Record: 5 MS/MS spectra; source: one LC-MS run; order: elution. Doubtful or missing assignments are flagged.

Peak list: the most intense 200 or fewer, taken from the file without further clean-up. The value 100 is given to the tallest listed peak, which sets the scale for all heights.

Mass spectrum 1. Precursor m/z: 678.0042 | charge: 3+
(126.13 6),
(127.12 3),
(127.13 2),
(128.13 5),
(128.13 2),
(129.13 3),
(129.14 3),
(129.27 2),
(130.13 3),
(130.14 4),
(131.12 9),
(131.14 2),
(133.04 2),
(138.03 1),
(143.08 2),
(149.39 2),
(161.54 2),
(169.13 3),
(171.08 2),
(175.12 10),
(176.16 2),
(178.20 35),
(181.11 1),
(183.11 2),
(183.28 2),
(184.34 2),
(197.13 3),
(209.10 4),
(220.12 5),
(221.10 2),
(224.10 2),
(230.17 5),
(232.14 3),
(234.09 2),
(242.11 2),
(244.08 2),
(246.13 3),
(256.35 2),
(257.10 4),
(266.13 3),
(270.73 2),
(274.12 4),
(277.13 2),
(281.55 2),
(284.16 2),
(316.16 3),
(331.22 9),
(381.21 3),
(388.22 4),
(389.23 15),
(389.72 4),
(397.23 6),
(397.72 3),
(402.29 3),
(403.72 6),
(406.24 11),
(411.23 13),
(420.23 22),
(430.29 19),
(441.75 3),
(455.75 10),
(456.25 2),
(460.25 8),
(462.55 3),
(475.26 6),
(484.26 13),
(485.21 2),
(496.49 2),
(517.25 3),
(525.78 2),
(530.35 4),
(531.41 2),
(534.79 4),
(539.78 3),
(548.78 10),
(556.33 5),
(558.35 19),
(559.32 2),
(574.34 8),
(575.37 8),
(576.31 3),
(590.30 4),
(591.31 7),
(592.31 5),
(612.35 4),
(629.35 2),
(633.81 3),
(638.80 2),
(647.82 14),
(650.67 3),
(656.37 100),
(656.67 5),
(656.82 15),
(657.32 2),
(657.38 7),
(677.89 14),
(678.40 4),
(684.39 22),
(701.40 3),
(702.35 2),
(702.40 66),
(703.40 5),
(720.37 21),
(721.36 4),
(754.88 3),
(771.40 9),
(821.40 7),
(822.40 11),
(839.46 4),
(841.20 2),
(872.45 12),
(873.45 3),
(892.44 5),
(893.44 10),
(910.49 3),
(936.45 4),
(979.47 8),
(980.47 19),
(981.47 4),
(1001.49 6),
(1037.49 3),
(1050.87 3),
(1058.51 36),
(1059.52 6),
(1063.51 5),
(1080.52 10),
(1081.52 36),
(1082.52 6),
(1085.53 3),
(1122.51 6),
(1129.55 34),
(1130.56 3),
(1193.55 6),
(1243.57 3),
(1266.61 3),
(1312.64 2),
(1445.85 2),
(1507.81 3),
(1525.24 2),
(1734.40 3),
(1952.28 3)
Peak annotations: no assignments
Possible sequences: no reliable match

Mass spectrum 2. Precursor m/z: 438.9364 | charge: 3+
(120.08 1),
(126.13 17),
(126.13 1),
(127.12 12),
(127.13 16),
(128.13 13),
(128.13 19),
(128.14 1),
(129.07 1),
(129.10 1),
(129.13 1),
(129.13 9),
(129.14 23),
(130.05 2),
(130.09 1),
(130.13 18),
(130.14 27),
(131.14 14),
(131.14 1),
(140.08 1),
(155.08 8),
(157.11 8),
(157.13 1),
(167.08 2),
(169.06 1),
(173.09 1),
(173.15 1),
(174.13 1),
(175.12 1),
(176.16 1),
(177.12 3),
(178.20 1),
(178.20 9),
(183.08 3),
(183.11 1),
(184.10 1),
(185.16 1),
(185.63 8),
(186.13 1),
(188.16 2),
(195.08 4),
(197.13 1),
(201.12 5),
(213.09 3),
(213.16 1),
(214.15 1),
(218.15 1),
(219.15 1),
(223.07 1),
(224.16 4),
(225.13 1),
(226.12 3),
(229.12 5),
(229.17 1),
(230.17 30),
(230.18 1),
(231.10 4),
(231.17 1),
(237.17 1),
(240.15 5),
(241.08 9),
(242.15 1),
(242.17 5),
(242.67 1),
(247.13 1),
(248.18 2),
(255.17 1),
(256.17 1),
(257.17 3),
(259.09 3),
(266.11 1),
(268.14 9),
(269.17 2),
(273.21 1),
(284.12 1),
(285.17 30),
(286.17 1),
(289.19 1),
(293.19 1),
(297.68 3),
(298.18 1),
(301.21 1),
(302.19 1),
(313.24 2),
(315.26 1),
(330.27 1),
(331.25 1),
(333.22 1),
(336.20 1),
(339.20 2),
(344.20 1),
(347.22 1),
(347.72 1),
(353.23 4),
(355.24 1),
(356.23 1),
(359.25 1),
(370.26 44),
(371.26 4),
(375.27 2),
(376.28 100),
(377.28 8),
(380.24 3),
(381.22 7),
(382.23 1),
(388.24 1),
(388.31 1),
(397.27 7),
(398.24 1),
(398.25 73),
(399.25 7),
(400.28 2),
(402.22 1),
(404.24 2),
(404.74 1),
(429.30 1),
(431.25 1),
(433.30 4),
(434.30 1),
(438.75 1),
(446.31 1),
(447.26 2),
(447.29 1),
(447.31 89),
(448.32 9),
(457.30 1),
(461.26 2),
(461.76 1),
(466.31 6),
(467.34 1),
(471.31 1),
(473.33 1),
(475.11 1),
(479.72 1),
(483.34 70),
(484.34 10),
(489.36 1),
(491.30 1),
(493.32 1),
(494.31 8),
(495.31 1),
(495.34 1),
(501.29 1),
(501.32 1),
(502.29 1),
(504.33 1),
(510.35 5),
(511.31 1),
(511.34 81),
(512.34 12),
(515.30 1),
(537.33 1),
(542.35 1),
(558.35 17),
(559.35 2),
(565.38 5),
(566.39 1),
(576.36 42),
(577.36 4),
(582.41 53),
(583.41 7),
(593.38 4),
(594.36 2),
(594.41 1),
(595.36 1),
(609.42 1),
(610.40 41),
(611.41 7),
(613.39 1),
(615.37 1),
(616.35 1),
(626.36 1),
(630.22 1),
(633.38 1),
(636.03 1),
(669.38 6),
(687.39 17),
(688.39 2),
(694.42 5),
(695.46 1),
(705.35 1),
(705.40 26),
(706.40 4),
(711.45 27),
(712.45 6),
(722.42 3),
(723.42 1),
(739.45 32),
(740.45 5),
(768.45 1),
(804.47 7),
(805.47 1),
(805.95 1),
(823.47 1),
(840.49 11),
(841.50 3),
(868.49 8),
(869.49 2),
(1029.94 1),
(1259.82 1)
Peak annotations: {"376.28": "y1 +K[TMT6plex]", "447.31": "y2 +A", "224.16": "y2++", "576.36": "y3 +E", "705.40": "y4 +E", "804.47": "y5 +V", "285.17": "b2 +RQ", "398.25": "b3 +I", "511.34": "b4 +I", "256.17": "b4++", "610.40": "b5 +V", "739.45": "b6 +E", "868.49": "b7 +E", "359.25": "y1-NH3", "429.30": "y2-H2O", "558.35": "y3-H2O", "687.39": "y4-H2O", "344.20": "y4-H2O++", "268.14": "b2-NH3", "380.24": "b3-H2O", "381.22": "b3-NH3", "493.32": "b4-H2O", "494.31": "b4-NH3", "593.38": "b5-NH3", "722.42": "b6-NH3", "461.26": "b8-H2O++", "257.17": "a2", "370.26": "a3", "483.34": "a4", "582.41": "a5", "711.45": "a6", "840.49": "a7", "185.16": "internal IV-CO", "201.12": "internal VE-CO", "213.16": "internal IV", "214.15": "internal QI-CO", "229.12": "internal VE", "231.10": "internal EE-CO", "241.08": "internal EE-H2O", "242.15": "internal QI", "259.09": "internal EE", "355.24": "internal QII", "230.17": "whole tag", "126.13": "tag reporter", "126.13": "tag reporter", "127.12": "tag reporter", "127.13": "tag reporter", "128.13": "tag reporter", "128.13": "tag reporter", "128.14": "tag reporter", "129.13": "tag reporter", "129.13": "tag reporter", "129.14": "tag reporter", "130.13": "tag reporter", "130.14": "tag reporter", "131.14": "tag reporter", "131.14": "tag reporter", "231.17": "whole tag isotope", "286.17": "b2 isotope", "371.26": "a3 isotope", "377.28": "y1 isotope", "382.23": "b3-NH3 isotope", "399.25": "b3 isotope", "448.32": "y2 isotope", "461.76": "b8-H2O++ isotope", "484.34": "a4 isotope", "495.31": "b4-NH3 isotope", "512.34": "b4 isotope", "559.35": "y3-H2O isotope", "577.36": "y3 isotope", "583.41": "a5 isotope", "611.41": "b5 isotope", "688.39": "y4-H2O isotope", "706.40": "y4 isotope", "712.45": "a6 isotope", "723.42": "b6-NH3 isotope", "740.45": "b6 isotope", "805.47": "y5 isotope", "841.50": "a7 isotope", "869.49": "b7 isotope"}
Possible sequences: {"RQIIVEEAK[TMT6plex]": "very strong, 99%"}
Modifications: a TMT 6/10/11-plex tag on K9
Chemical formula: C55[13C]4H104N15[15N]O17
Share of listed intensity explained: 85%
Protein: Cofilin-2 (Cfl2, P45591)
Position in protein: 45-53
Taxon: Mus musculus

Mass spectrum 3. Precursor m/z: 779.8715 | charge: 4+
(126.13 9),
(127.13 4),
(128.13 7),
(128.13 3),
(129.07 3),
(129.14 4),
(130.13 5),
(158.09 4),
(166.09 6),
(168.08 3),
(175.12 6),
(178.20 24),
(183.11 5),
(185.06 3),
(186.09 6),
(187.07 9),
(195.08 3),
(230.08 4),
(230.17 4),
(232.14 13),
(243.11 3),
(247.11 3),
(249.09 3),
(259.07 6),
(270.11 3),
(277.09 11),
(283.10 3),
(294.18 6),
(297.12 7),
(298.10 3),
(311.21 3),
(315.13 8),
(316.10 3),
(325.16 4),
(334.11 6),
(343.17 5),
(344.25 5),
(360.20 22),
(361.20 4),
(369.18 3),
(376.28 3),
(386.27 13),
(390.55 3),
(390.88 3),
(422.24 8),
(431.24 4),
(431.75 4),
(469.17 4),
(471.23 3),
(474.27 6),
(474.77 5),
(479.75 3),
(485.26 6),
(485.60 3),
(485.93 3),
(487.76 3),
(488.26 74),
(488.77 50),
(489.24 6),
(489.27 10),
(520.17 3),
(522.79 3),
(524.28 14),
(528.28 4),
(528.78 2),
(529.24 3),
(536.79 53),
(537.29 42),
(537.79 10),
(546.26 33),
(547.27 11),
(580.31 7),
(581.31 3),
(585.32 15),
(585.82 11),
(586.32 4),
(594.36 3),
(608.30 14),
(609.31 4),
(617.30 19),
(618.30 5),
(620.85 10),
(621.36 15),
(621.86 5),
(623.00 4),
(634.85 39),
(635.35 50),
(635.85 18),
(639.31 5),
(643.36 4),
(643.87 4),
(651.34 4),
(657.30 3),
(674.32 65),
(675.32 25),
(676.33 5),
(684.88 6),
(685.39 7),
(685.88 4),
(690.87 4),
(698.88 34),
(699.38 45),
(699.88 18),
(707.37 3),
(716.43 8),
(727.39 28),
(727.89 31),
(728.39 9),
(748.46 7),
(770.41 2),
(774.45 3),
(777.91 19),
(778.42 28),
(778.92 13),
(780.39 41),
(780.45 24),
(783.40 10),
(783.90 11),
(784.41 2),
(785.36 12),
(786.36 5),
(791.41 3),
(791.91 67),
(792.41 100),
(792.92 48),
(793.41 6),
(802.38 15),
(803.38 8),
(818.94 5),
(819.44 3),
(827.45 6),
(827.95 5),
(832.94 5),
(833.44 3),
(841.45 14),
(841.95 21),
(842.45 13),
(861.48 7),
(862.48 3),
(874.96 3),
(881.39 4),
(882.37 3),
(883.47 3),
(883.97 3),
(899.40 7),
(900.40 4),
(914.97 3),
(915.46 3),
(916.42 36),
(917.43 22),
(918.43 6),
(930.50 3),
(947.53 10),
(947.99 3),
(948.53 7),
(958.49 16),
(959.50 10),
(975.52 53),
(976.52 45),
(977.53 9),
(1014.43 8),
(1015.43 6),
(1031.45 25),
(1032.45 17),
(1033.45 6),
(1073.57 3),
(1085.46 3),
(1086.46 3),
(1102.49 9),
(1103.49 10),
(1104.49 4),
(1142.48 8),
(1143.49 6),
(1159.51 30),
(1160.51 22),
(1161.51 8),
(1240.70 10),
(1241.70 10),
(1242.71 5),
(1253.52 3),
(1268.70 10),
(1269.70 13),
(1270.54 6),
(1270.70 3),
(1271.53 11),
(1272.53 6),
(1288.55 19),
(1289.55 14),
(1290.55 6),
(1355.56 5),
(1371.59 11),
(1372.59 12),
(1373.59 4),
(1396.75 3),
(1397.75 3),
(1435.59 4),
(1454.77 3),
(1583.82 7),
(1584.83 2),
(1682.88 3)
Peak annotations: {"175.12": "y1 +R", "232.14": "y2 +G", "360.20": "y3 +Q", "489.24": "y4 +E", "546.26": "y5 +G", "617.30": "y6 +A", "674.32": "y7 +G", "802.38": "y8 +Q", "916.42": "y9 +N", "1031.45": "y10 +D", "1102.49": "y11 +A", "1159.51": "y12 +G", "1288.55": "y13 +E", "1435.59": "y14 +M[Oxidation]", "386.27": "b1 +[TMT6plex]-R", "774.45": "b4 +PQY", "861.48": "b5 +S", "431.24": "b5++", "975.52": "b6 +N", "488.26": "b6++", "536.79": "b7++ +P", "585.32": "b8++ +P", "1268.70": "b9 +V", "634.85": "b9++", "1396.75": "b10 +Q", "698.88": "b10++", "727.39": "b11++ +G", "791.91": "b12++ +E", "841.45": "b13++ +V", "914.97": "b14++ +M[Oxidation]", "158.09": "y1-NH3", "343.17": "y3-NH3", "471.23": "y4-H2O", "529.24": "y5-NH3", "657.30": "y7-NH3", "785.36": "y8-NH3", "899.40": "y9-NH3", "1014.43": "y10-NH3", "1085.46": "y11-NH3", "1142.48": "y12-NH3", "1270.54": "y13-H2O", "1271.53": "y13-NH3", "1371.59": "y14-CH4SO", "594.36": "b3-NH3", "422.24": "b5-H2O++", "958.49": "b6-NH3", "479.75": "b6-NH3++", "528.28": "b7-NH3++", "783.40": "b12-NH3++", "832.94": "b13-NH3++", "947.53": "a6", "1240.70": "a9", "129.07": "internal GA", "186.09": "internal QG", "187.07": "internal GE", "230.08": "internal DN", "243.11": "internal NQ", "247.11": "internal VM[Oxidation]", "249.09": "internal M[Oxidation]E-CO", "259.07": "internal M[Oxidation]E-H2O", "277.09": "internal M[Oxidation]E", "294.18": "internal PPV", "297.12": "internal QGE-H2O", "315.13": "internal QGE", "316.10": "internal M[Oxidation]EG-H2O", "334.11": "internal M[Oxidation]EG", "608.30": "internal PPVQGE", "230.17": "whole tag", "126.13": "tag reporter", "127.13": "tag reporter", "128.13": "tag reporter", "128.13": "tag reporter", "129.14": "tag reporter", "130.13": "tag reporter", "361.20": "y3 isotope", "431.75": "b5++ isotope", "488.77": "b6++ isotope", "489.27": "b6++ 2nd isotope", "528.78": "b7-NH3++ isotope", "537.29": "b7++ isotope", "537.79": "b7++ 2nd isotope", "547.27": "y5 isotope", "585.82": "b8++ isotope", "586.32": "b8++ 2nd isotope", "609.31": "internal PPVQGE isotope", "618.30": "y6 isotope", "635.35": "b9++ isotope", "635.85": "b9++ 2nd isotope", "675.32": "y7 isotope", "676.33": "y7 2nd isotope", "699.38": "b10++ isotope", "699.88": "b10++ 2nd isotope", "727.89": "b11++ isotope", "728.39": "b11++ 2nd isotope", "783.90": "b12-NH3++ isotope", "784.41": "b12-NH3++ 2nd isotope", "786.36": "y8-NH3 isotope", "792.41": "b12++ isotope", "792.92": "b12++ 2nd isotope", "793.41": "b12++ 3rd isotope", "803.38": "y8 isotope", "833.44": "b13-NH3++ isotope", "841.95": "b13++ isotope", "842.45": "b13++ 2nd isotope", "862.48": "b5 isotope", "900.40": "y9-NH3 isotope", "915.46": "b14++ isotope", "917.43": "y9 isotope", "918.43": "y9 2nd isotope", "948.53": "a6 isotope", "959.50": "b6-NH3 isotope", "976.52": "b6 isotope", "977.53": "b6 2nd isotope", "1015.43": "y10-NH3 isotope", "1032.45": "y10 isotope", "1033.45": "y10 2nd isotope", "1086.46": "y11-NH3 isotope", "1103.49": "y11 isotope", "1104.49": "y11 2nd isotope", "1143.49": "y12-NH3 isotope", "1160.51": "y12 isotope", "1161.51": "y12 2nd isotope", "1241.70": "a9 isotope", "1242.71": "a9 2nd isotope", "1269.70": "b9 isotope", "1270.70": "b9 2nd isotope", "1272.53": "y13-NH3 isotope", "1289.55": "y13 isotope", "1290.55": "y13 2nd isotope", "1372.59": "y14-CH4SO isotope", "1373.59": "y14-CH4SO 2nd isotope", "1397.75": "b10 isotope"}
Possible sequences: {"[TMT6plex]-RPQYSNPPVQGEVM[Oxidation]EGADNQGAGEQGR": "very strong, 99%"}
Modifications: a TMT 6/10/11-plex tag on the N-terminus and oxidation on M14
Chemical formula: C125[13C]4H203N40[15N]O47S
Share of listed intensity explained: 81%
Protein: Y-box-binding protein 1 (Ybx1, P62960)
Position in protein: 203-229
Taxon: Mus musculus

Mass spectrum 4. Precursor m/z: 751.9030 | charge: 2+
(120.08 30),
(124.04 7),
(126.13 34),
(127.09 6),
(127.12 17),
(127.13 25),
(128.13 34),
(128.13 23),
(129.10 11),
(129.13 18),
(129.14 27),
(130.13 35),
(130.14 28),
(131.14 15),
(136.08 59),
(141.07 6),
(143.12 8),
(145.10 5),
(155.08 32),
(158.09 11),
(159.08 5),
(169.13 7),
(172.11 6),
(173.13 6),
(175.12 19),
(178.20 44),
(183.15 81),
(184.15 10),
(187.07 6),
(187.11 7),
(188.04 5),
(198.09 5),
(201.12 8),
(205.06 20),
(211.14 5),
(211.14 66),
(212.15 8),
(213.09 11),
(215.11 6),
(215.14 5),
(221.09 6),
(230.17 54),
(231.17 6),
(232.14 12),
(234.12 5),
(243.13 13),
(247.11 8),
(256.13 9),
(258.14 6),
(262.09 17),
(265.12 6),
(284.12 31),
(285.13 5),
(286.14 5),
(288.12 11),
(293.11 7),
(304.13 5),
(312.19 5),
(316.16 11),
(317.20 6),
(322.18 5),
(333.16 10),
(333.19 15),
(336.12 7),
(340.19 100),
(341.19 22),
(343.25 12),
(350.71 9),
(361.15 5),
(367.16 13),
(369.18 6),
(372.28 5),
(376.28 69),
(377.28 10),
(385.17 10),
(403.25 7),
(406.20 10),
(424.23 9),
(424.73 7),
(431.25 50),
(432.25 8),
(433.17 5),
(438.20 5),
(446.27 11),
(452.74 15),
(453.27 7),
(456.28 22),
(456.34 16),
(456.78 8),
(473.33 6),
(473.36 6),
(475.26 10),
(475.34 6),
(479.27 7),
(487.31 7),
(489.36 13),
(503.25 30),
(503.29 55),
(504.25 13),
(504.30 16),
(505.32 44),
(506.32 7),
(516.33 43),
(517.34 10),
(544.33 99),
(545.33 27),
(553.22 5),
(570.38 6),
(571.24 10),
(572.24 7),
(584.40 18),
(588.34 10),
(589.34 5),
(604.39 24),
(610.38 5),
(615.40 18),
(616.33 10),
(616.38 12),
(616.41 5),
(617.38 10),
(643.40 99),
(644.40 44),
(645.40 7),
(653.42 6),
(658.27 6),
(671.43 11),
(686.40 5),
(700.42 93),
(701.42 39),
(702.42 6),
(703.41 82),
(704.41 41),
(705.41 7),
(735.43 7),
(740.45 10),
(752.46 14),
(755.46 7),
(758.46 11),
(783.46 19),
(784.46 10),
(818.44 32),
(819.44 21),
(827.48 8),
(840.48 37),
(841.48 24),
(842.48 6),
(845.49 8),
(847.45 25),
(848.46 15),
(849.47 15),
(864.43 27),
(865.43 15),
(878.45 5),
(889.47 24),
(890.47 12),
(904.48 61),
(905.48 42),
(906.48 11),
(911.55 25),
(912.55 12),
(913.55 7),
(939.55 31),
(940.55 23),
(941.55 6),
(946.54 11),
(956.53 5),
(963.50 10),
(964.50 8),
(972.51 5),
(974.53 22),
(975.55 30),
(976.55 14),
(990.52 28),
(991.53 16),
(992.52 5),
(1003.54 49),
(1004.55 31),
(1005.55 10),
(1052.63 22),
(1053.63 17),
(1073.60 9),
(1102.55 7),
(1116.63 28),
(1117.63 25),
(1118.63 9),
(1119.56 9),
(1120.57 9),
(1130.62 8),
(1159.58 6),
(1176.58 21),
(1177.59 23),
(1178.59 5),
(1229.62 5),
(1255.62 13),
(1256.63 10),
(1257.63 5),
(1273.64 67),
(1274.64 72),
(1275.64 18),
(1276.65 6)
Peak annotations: {"175.12": "y1 +R", "232.14": "y2 +G", "333.19": "y3 +T", "446.27": "y4 +L", "503.29": "y5 +G", "616.38": "y6 +L", "703.41": "y7 +S", "818.44": "y8 +D", "889.47": "y9 +A", "990.52": "y10 +T", "1119.56": "y11 +E", "1176.58": "y12 +G", "158.09": "y1-NH3", "215.11": "y2-NH3", "316.16": "y3-NH3", "972.51": "y10-H2O", "230.17": "whole tag", "126.13": "tag reporter", "127.12": "tag reporter", "127.13": "tag reporter", "128.13": "tag reporter", "128.13": "tag reporter", "129.13": "tag reporter", "129.14": "tag reporter", "130.13": "tag reporter", "130.14": "tag reporter", "131.14": "tag reporter", "231.17": "whole tag isotope", "504.30": "y5 isotope", "617.38": "y6 isotope", "704.41": "y7 isotope", "705.41": "y7 2nd isotope", "819.44": "y8 isotope", "890.47": "y9 isotope", "991.53": "y10 isotope", "992.52": "y10 2nd isotope", "1120.57": "y11 isotope", "1177.59": "y12 isotope", "1178.59": "y12 2nd isotope"}
Possible sequences: {"[TMT6plex]-PGETADSLGLTGR": "strong, 90%"}
Modifications: a TMT 6/10/11-plex tag on the N-terminus
Chemical formula: C60[13C]4H108N17[15N]O23
Share of listed intensity explained: 23%
Protein: Cytoplasmic aconitate hydratase (Aco1, P28271)
Position in protein: 820-832
Taxon: Mus musculus

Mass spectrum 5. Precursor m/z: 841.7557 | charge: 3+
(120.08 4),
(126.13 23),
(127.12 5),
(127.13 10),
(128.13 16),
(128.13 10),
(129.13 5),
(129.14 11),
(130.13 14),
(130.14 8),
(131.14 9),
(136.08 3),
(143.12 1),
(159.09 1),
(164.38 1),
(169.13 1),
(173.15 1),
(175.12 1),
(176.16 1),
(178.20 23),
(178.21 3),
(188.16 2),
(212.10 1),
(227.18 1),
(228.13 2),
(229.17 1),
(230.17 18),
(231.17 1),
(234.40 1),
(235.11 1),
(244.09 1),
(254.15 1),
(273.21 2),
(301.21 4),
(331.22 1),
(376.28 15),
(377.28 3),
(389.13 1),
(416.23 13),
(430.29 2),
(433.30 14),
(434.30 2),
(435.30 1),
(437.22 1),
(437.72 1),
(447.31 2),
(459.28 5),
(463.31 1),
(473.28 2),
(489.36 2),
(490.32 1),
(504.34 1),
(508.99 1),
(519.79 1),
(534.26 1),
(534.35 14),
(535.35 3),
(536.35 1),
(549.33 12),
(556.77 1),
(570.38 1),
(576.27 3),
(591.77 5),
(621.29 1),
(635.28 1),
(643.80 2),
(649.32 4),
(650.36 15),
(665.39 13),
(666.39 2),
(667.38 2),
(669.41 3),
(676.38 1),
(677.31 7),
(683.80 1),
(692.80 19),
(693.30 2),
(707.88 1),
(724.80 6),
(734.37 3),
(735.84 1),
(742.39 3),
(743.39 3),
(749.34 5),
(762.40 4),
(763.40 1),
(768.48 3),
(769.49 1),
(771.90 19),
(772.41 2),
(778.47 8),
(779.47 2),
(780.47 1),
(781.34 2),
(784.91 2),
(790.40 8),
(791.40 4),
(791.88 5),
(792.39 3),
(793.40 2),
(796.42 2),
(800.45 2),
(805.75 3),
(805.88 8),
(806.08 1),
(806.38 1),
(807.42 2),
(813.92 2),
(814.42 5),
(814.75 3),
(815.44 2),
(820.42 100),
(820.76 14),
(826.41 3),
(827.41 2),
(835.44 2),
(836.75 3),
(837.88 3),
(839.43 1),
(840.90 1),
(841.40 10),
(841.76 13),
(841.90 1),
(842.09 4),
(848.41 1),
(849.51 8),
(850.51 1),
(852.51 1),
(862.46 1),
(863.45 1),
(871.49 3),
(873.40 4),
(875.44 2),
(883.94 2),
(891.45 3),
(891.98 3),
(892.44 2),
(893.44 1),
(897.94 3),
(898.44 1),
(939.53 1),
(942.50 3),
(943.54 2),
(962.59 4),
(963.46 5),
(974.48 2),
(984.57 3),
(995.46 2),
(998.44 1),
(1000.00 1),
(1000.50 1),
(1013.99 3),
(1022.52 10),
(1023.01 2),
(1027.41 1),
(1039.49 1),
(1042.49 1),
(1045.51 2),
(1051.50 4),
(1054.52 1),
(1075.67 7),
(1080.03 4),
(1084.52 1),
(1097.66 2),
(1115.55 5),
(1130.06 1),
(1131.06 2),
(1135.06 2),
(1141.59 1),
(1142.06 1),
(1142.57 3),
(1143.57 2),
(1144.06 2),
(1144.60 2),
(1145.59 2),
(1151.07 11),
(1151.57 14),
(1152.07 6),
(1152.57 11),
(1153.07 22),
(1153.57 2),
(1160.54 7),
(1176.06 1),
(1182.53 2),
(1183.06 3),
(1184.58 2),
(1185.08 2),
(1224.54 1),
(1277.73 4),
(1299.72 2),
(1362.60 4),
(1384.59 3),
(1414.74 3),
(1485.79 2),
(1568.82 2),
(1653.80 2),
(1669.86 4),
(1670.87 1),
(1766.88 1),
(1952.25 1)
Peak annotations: {"376.28": "y1 +K[TMT6plex]", "433.30": "y2 +G", "534.35": "y3 +T", "665.39": "y4 +M", "778.47": "y5 +L", "849.51": "y6 +A", "962.59": "y7 +L", "1075.67": "y8 +L", "1299.72": "y10 +SD[Cation:Na]", "650.36": "y10++", "1414.74": "y11 +D", "707.88": "y11++", "1485.79": "y12 +A", "743.39": "y12++", "1054.52": "y17++", "301.21": "b1 +[TMT6plex]-A", "416.23": "b2 +D", "576.27": "b3 +C[Carbamidomethyl]", "677.31": "b4 +T", "790.40": "b5 +I", "891.45": "b6 +T", "1224.54": "b9 +M[Oxidation]AD", "473.28": "y7-NH3++", "1568.82": "y13-CH4SO", "1669.86": "y14-CH4SO", "1022.52": "y17-CH4SO++", "1045.51": "y17-H2O++", "974.48": "b7-CH4SO", "1160.54": "b9-CH4SO", "1384.59": "b11-CH4SO", "273.21": "a1", "649.32": "a4", "762.40": "a5", "863.45": "a6", "820.42": "precursor-CH4SO+++", "841.76": "precursor+++", "230.17": "whole tag", "126.13": "tag reporter", "127.12": "tag reporter", "127.13": "tag reporter", "128.13": "tag reporter", "128.13": "tag reporter", "129.13": "tag reporter", "129.14": "tag reporter", "130.13": "tag reporter", "130.14": "tag reporter", "131.14": "tag reporter", "231.17": "whole tag isotope", "377.28": "y1 isotope", "434.30": "y2 isotope", "435.30": "y2 2nd isotope", "535.35": "y3 isotope", "536.35": "y3 2nd isotope", "666.39": "y4 isotope", "763.40": "a5 isotope", "779.47": "y5 isotope", "791.40": "b5 isotope", "820.76": "precursor-CH4SO+++ isotope", "842.09": "precursor+++ isotope", "850.51": "y6 isotope", "892.44": "b6 isotope", "893.44": "b6 2nd isotope", "1023.01": "y17-CH4SO++ isotope", "1670.87": "y14-CH4SO isotope"}
Possible sequences: {"[TMT6plex]-ADC[Carbamidomethyl]TITM[Oxidation]ADSDLLALMTGK[TMT6plex] + a sodium ion in place of a proton (+21.982 Da) (site open)": "strong, 90%"}
Protein: Sterol carrier protein 2 (Scp2, P32020)
Position in protein: 493-511
Taxon: Mus musculus

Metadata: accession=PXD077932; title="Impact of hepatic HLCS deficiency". Species of origin: Mus musculus. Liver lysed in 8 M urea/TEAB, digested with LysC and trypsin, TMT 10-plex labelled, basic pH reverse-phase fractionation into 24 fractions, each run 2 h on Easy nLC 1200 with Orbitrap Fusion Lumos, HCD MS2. Sample details: run type: fraction series; material: liver; genotype: Hlcs floxed; time: 24 h fasted; tmt mix: eGFP-injected control and iCre-injected Hlcs liver knockout; fraction: 6. Proteins were subjected to digestion with trypsin. Setup: Orbitrap Fusion Lumos, HCD.